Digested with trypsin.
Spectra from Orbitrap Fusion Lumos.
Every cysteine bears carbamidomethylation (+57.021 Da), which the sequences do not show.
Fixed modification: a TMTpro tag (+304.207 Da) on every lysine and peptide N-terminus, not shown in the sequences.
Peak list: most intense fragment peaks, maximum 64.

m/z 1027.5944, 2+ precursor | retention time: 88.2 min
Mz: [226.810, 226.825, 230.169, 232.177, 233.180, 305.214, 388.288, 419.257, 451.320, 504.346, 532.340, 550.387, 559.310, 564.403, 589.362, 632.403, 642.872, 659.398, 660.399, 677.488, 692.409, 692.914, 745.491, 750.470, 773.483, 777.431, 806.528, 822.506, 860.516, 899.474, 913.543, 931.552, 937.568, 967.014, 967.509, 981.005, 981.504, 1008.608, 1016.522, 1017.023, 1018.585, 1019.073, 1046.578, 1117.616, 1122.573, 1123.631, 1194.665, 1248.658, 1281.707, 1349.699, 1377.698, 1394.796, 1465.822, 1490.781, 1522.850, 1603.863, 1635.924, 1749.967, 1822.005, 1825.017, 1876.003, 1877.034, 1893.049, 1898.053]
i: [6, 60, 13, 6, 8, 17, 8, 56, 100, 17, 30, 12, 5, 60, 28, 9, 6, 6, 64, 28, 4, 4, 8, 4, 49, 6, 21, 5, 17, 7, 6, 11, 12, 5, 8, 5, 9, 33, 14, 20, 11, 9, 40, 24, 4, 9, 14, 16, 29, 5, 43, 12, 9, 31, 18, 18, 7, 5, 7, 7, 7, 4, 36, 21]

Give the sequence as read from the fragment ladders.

For the precursor at m/z 1027.5944 in charge state 2+, the neutral mass is 2053.174 Da.

In the y series, reading runs from the C-terminus and begins at water plus a proton (19.018):
y1 451.320: +432.302 = K(+304.21)
y2 564.403: +113.083 = L/I
y3 677.488: +113.085 = L/I
y4 806.528: +129.040 = E
y5 937.568: +131.040 = M
y6 1008.608: +71.040 = A
y7 1123.631: +115.023 = D
y8 1194.665: +71.034 = A
y9 1281.707: +87.042 = S
y10 1394.796: +113.089 = L/I
y11 1465.822: +71.026 = A
y12 1522.850: +57.028 = G
y13 1635.924: +113.074 = L/I
The whole peptide (MH+) lies 418.26 above the last y ion, matching N with the terminal +304.21

Reading from the N-terminal end, the b series starts at a proton (1.007):
b1 419.257: +418.250 = N with the terminal +304.21
b2 532.340: +113.083 = L/I
b3 589.362: +57.022 = G
b4 660.399: +71.037 = A
b5 773.483: +113.084 = L/I
b6 860.516: +87.033 = S
b7 931.552: +71.036 = A
b8 1046.578: +115.026 = D
b9 1117.616: +71.038 = A
b10 1248.658: +131.042 = M
b11 1377.698: +129.040 = E
b12 1490.781: +113.083 = L/I
b13 1603.863: +113.082 = L/I
What is left from the last b ion to MH+ less water: 432.31 = K(+304.21)

Peptide matched to the spectrum: NIGAISADAMEILK, computed mass 2053.174 Da. Note that the steps do not separate L from I.

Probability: 99%
Ions assigned: 305.21: tag ion | 419.26: b1 | 451.32: y1 | 504.35: a2 | 532.34: b2 | 564.40: y2 | 589.36: b3 | 632.40: a4 | 660.40: b4 | 677.49: y3 | 745.49: a5 | 773.48: b5 | 806.53: y4 | 860.52: b6 | 913.54: b7-H2O | 931.55: b7 | 937.57: y5 | 1008.61: y6 | 1018.59: precursor-H2O(2+) | 1019.07: precursor-NH3(2+) | 1046.58: b8 | 1117.62: b9 | 1123.63: y7 | 1194.67: y8 | 1248.66: b10 | 1281.71: y9 | 1349.70: a11 | 1377.70: b11 | 1394.80: y10 | 1465.82: y11 | 1490.78: b12 | 1522.85: y12 | 1603.86: b13 | 1635.92: y13